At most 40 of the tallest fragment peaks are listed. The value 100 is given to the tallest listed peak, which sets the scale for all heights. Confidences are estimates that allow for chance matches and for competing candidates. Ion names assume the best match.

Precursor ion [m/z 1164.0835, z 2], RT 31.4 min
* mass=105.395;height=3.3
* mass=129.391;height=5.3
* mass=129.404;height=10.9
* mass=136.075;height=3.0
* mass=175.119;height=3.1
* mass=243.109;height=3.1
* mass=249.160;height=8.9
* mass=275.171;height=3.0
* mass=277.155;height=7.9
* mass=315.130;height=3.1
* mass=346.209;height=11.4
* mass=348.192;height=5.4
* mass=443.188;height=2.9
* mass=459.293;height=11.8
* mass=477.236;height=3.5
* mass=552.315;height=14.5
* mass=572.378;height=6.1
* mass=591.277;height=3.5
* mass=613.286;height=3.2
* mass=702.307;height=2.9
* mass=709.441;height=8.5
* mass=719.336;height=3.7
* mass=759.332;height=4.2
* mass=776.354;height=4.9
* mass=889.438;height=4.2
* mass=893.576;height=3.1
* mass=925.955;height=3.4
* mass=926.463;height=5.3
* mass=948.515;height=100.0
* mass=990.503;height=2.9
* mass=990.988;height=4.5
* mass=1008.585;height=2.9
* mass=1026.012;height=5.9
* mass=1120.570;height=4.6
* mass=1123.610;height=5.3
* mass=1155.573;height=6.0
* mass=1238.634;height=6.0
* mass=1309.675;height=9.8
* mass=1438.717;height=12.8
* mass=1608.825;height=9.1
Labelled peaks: 136.075 = immonium Y, 243.109 = int. NQ, 249.160 = a_2, 275.171 = y_2, 277.155 = b_2, 315.130 = int. AEN, 346.209 = y_3, 348.192 = b_3, 443.188 = int. AENQ, 459.293 = y_4, 477.236 = b_4, 572.378 = y_5, 591.277 = b_5, 702.307 = b_6-17, 709.441 = y_6, 719.336 = b_6, 759.332 = b_7-17, 776.354 = b_7, 889.438 = b_8, 1008.585 = y_9, 1026.012 = y_19(2+), 1123.610 = y_10, 1155.573 = precursor-17(2+), 1238.634 = y_11, 1309.675 = y_12, 1438.717 = y_13, 1608.825 = y_15
Proposed sequence: YIAENQGIEADDDALHIIAQK, probability 99%
PTMs: none
Chemical formula: C101H159N27O36
Precursor error: +3.6 ppm
Share of listed intensity explained: 49%
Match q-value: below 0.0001
Protein match: DNA polymerase III subunit gamma/tau (dnaX, F0RIP5)
Protein positions: 178-198
Taxon: Cellulophaga lytica
Precursor neutral mass: 2326.152 Da

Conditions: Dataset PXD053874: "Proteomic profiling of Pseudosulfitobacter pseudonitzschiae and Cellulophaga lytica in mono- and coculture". Species in the dataset: Cellulophaga lytica and Pseudosulfitobacter pseudonitzschiae. Conditions of this sample: material: cells from agar colonies; medium: RMAR agar (1.2% agar). Peptides were produced with trypsin as the protease. Data were collected with HCD fragmentation on Orbitrap Exploris 480.